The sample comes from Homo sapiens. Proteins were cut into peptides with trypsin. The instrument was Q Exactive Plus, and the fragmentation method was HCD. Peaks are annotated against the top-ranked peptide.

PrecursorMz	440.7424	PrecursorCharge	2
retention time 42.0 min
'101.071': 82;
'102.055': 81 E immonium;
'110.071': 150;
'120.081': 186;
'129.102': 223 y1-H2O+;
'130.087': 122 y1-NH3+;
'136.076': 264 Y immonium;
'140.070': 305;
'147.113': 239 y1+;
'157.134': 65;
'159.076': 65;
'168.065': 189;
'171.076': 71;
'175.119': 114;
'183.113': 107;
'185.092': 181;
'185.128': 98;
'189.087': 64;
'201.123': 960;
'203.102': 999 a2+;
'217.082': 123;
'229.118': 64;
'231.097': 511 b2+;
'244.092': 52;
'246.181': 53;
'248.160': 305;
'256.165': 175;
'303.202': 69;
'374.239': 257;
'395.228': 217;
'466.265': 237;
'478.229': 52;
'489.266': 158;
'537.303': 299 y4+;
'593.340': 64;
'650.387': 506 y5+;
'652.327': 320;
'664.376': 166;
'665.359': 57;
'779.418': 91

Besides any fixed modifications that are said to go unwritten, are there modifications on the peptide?
No, there is none to report.

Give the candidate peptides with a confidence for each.
1) TEIIYNK	0.95

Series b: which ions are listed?
b2.

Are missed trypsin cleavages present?
Zero.

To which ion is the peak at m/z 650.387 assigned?
You are looking at y5+ at m/z 650.387, which corresponds to the last 5 residues (IIYNK), charge 1+.